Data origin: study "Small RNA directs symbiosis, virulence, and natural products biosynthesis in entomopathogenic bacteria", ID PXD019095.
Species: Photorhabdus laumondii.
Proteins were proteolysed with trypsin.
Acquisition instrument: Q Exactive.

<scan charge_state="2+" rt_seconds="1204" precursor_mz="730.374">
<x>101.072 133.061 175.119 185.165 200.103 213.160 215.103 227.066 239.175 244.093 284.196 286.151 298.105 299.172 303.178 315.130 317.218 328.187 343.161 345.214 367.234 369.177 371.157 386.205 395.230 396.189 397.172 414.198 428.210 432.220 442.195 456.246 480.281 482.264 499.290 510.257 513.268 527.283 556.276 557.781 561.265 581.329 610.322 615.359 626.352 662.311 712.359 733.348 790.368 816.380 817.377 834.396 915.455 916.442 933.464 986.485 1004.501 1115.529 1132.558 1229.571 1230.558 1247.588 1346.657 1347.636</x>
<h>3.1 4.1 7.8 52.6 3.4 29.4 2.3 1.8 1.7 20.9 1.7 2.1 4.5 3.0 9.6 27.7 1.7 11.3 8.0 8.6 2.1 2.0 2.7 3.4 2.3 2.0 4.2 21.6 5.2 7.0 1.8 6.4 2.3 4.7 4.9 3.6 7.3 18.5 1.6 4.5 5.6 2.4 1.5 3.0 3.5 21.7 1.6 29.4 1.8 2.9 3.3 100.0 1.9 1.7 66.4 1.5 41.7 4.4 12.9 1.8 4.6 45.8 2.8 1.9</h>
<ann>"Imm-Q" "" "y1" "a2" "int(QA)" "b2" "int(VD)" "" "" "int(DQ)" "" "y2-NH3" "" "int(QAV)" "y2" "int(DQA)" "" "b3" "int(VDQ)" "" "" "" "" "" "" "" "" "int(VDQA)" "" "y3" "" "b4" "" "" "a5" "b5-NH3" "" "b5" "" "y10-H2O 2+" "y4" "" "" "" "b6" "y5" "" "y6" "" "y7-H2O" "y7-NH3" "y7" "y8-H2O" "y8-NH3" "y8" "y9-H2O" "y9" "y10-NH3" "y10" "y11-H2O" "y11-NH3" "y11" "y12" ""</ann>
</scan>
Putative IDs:
* IVDQAVTATEEQR [confident]
PTMs: none; Elemental formula: C60H102N18O24; Explained intensity: 88%; Bonds covered: 12 of 12; From protein: tRNA U34 carboxymethyltransferase (cmoB, Q7N556); Observed mass: 1458.733 Da